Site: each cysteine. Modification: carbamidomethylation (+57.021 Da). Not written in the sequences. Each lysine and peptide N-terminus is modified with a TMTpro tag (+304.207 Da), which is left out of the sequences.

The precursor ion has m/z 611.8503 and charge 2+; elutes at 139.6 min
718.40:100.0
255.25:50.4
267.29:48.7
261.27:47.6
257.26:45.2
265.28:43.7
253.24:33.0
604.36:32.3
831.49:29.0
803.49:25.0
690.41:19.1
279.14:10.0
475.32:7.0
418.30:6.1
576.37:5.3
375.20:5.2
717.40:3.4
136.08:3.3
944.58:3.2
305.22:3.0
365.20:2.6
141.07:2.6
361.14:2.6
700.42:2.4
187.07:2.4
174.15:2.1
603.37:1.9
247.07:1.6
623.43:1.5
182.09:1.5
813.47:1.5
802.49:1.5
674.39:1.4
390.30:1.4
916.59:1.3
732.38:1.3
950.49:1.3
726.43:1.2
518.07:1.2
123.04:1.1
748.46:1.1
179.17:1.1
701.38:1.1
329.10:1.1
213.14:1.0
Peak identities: 279.14 y2 | 418.30 b1 | 475.32 b2 | 604.36 b3 | 718.40 b4 | 831.49 b5 | 944.58 b6 | 701.38 b4-NH3 | 813.47 b5-H2O | 390.30 a1 | 576.37 a3 | 690.41 a4 | 803.49 a5 | 136.08 imm. Y | 305.22 whole tag
Matches:
1. LGENIIPY: 0.98
Modified residues: only the fixed ones; Molecular formula: C51[13C]7H92N10[15N]2O16; Calculated mass: 1221.6930 Da; Precursor error: -5.7 ppm; Backbone bonds with an ion: 6 of 7; Precursor neutral mass: 1221.686 Da

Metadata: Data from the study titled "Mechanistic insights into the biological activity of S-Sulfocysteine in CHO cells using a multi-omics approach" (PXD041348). The sample was prepared from Cricetulus griseus. Recorded for this sample: run type: fraction series; strain: CHO-K1 GS; material: cells; extract: tryptic peptides, high pH reversed-phase fraction; fraction: fraction 2. Peptides were generated by digestion with trypsin. Which instrument? timsTOF Pro.